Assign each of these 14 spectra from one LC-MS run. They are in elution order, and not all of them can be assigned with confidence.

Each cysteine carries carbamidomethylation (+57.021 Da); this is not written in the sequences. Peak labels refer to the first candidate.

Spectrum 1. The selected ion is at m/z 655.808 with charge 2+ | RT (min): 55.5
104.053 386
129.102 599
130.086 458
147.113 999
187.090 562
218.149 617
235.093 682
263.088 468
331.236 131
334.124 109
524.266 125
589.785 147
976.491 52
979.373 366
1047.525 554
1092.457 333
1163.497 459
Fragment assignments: y1 (147.11) | y2 (218.15) | y3 (331.24) | y8 (976.49) | y9 (1047.53) | y9^2+ (524.27) | y10^2+ (589.79) | b2 (263.09) | b3 (334.12) | b8 (979.37) | b9 (1092.46) | b10 (1163.50) | y1-H2O (129.10) | y1-NH3 (130.09) | a2 (235.09) | immonium M (104.05)
Candidate peptides:
1) MMAACREELAK picked at isotope +1, probability 99%

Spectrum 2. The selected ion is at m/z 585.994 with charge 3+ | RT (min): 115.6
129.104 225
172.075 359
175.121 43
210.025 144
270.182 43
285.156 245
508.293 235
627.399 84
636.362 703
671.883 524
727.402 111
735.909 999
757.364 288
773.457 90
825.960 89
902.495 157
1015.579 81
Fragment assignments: y1 (175.12) | y11^2+ (636.36) | y12^2+ (671.88) | y13^2+ (735.91) | b2 (172.08) | b3 (285.16) | y13-NH3^2+ (727.40)
Candidate peptides:
1) NGIQAPYTIRPGQAIR picked at isotope +1, probability 90%

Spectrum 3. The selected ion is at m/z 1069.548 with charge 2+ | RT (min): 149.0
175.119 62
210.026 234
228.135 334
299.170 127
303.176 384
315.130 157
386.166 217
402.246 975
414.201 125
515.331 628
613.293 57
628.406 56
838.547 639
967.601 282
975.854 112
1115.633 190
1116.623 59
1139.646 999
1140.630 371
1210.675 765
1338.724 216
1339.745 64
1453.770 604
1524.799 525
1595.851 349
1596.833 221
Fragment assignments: y1 (175.12) | y2 (303.18) | y3 (402.25) | y4 (515.33) | y5 (628.41) | y7 (838.55) | y8 (967.60) | y10 (1139.65) | y11 (1210.68) | y12 (1338.72) | y13 (1453.77) | y14 (1524.80) | y15 (1595.85) | b2 (228.14) | b3 (299.17) | b4 (414.20) | b6 (613.29) | int QAD (315.13) | int ADQA (386.17)
Candidate peptides:
1) VQADQAADQAGDEPLLIVQR picked at isotope +1, probability 99%

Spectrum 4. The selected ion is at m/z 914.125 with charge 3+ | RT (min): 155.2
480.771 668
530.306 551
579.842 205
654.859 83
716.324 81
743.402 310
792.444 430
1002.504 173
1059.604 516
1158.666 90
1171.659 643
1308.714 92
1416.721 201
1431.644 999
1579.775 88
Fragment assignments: y13 (1431.64) | y13^2+ (716.32) | b9 (1171.66) | b10 (1308.71) | b10^2+ (654.86)
Candidate peptides:
1) RHYEIIFLVHPDQSEQVGGMVER picked at isotope +1, probability 60%

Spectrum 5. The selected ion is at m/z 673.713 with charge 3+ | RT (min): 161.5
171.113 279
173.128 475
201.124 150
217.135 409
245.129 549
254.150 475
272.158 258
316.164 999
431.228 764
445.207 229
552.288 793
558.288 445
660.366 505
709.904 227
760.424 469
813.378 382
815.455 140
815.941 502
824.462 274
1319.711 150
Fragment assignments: y14 (1319.71) | y14^2+ (660.37) | y15^2+ (709.90) | y16^2+ (760.42) | y17^2+ (824.46) | b2 (171.11) | b3 (272.16) | y17-H2O^2+ (815.46) | y17-NH3^2+ (815.94) | b3-H2O (254.15)
Candidate peptides:
1) VATVQTVGGSGALKVGADFLK picked at isotope +1, probability 90%

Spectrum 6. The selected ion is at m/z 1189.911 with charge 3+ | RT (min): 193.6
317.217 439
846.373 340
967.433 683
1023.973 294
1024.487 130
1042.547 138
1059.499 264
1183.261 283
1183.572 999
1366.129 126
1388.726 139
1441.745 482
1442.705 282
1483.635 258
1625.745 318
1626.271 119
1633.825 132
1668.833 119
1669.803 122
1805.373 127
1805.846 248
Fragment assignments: y3 (317.22) | y14 (1633.83) | y18^2+ (1042.55) | b13 (1483.64) | b15^2+ (846.37) | b17^2+ (967.43) | b18^2+ (1023.97) | b19^2+ (1059.50) | b24^2+ (1366.13) | b28^2+ (1625.75) | precursor-H2O^3+ (1183.57)
Candidate peptides:
1) TQATDQAFYDRADAHIELAN(+0.98)QQIEKFEDLGK picked at isotope +1, probability 25%
2) TQATDQAFYDRADAHIELANQQIEKFEDLGK picked at isotope +2, probability 15%
3) TQATDQAFYDRADAHIELANQQ(+0.98)IEKFEDLGK picked at isotope +1, probability 10%
4) TQATDQAFYDRADAHIELANQ(+0.98)QIEKFEDLGK picked at isotope +1, probability 5%
Either deamidation, or the instrument picked a heavier isotope.

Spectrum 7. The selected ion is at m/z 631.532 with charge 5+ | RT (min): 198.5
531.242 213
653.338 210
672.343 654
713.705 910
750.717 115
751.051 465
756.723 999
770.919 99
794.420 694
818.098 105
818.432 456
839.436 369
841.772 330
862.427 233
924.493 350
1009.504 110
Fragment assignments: y5 (672.34) | y14^2+ (770.92) | y15^2+ (839.44) | y17^2+ (924.49) | y19^3+ (713.71) | y20^3+ (756.72) | y21^3+ (794.42) | y22^3+ (818.10) | y23^3+ (841.77) | b6 (531.24) | y22^3+ isotope (818.43)
Candidate peptides:
1) EVGSSAVAALEYQGLHGVLAIGSRDPQHYK picked at isotope +1, probability 90%

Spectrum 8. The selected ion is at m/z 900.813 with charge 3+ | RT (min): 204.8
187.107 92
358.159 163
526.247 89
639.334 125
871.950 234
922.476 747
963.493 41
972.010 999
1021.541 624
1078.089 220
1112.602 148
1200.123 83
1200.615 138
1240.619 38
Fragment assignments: y16^2+ (871.95) | y17^2+ (922.48) | y18^2+ (972.01) | y19^2+ (1021.54) | y20^2+ (1078.09) | y22^2+ (1200.12) | b2 (187.11) | y18-NH3^2+ (963.49) | b5-H2O (526.25) | b6-H2O (639.33) | int LDE (358.16) | y22^2+ isotope (1200.62)
Candidate peptides:
1) SVLDELVVTNTVPLSAAAQACDRIR picked at isotope +2, probability 90%

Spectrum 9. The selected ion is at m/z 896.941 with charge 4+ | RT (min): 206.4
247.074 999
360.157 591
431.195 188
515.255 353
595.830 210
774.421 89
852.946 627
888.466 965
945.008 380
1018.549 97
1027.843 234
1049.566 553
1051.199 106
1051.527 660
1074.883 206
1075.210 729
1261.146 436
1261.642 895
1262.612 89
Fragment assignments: y7 (774.42) | y10^2+ (595.83) | y16^2+ (852.95) | y17^2+ (888.47) | y18^2+ (945.01) | y19^2+ (1018.55) | y23^2+ (1261.15) | y29^3+ (1051.20) | y30^3+ (1074.88) | b2 (247.07) | b3 (360.16) | b4 (431.20) | y29^3+ isotope (1051.53) | y30^3+ isotope (1075.21) | y23^2+ isotope (1261.64)
Candidate peptides:
1) DMLAACEAAKPCDLFIASAAVADYRPEVVATQK picked at isotope +3, probability 90%

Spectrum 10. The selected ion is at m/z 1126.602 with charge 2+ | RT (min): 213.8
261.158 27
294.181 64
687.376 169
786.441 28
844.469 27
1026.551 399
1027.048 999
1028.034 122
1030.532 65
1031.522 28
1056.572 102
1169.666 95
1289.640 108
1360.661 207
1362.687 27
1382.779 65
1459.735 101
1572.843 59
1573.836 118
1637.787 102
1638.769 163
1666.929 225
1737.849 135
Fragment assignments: y8 (844.47) | y10 (1030.53) | y12 (1289.64) | y13 (1360.66) | y14 (1459.74) | y20^2+ (1026.55) | int PPV (294.18) | y20^2+ isotope (1027.05)
Candidate peptides:
1) PTPPVSVLVAQMGEGPAPLYAR picked at isotope +2, probability 90%

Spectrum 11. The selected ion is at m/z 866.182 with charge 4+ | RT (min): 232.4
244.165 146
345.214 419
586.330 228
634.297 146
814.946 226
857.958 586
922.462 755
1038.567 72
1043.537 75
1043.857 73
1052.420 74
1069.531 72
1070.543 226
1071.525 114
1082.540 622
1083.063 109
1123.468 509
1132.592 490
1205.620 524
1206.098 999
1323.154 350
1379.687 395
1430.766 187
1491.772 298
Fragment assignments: y14 (1430.77) | y16^2+ (814.95) | b7 (1052.42) | b8 (1123.47)
Candidate peptides:
1) HWYESWYAPNNATLVVVGDVTADEVKGLAQK picked at isotope +1, probability 35%
2) HWYESWYAPNN(+0.98)ATLVVVGDVTADEVKGLAQK, probability 10%
3) HWYESWYAPN(+0.98)NATLVVVGDVTADEVKGLAQK, probability 10%
Either deamidation, or the instrument picked a heavier isotope.

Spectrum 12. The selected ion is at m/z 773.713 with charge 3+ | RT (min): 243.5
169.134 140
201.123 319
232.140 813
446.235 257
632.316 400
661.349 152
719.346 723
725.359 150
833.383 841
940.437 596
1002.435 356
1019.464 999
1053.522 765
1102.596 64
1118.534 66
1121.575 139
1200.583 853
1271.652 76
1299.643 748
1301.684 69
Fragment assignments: y2 (232.14) | y4 (446.24) | y5 (632.32) | y6 (719.35) | y7 (833.38) | y8 (1019.46) | y9 (1118.53) | b8 (940.44) | b9 (1053.52) | b10 (1200.58) | b11 (1299.64) | y8-NH3 (1002.44) | a2 (201.12) | a11 (1271.65)
Candidate peptides:
1) DIDVRPEDIFVWNSWVDGR picked at isotope +1, probability 99%

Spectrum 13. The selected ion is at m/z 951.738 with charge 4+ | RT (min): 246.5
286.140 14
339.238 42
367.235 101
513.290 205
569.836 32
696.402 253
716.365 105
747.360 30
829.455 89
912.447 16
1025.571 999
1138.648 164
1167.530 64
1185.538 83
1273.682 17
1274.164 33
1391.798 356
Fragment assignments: y6 (716.37) | y7 (829.46) | y9 (1025.57) | y9^2+ (513.29) | y10 (1138.65) | y10^2+ (569.84) | y13 (1391.80) | y13^2+ (696.40) | b9 (912.45) | b12 (1185.54) | b8-H2O (747.36) | b12-H2O (1167.53) | int DLG (286.14) | int PGVL (367.24)
Candidate peptides:
1) IFSGSATTFGSEPNTQASLVDLGMPGVLPVLNEQAVR picked at isotope +1, probability 30%
2) IFSGSATTFGSEPNTQASLVDLGMPGVLPVLNQEAVR picked at isotope +1, probability 30%
The fragments do not clearly separate these candidates.

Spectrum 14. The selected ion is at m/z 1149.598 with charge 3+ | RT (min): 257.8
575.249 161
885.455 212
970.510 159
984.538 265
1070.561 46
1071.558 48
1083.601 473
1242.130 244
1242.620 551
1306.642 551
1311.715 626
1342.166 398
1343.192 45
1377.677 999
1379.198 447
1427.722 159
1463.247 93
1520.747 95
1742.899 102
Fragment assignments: y8 (885.46) | y9 (984.54) | y10 (1083.60) | y12 (1311.72) | y16 (1742.90) | b9 (970.51)
Candidate peptides:
1) MAEALNAIRPTLSYGDFANVDIVVEAVVENPK picked at isotope +1, probability 60%

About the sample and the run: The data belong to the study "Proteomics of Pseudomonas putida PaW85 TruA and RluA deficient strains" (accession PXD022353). Sample source (organism): Pseudomonas putida KT2440. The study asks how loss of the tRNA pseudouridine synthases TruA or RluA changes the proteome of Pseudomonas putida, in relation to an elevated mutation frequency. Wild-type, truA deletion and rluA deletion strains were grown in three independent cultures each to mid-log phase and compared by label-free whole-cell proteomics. Experimental condition: strain: PaW85 (KT2440 isogenic); material: whole cells; genotype: truA deletion; medium: M9 glucose + casamino acids; time: mid-log phase. Protease used: trypsin. Spectra were acquired on LTQ Orbitrap XL.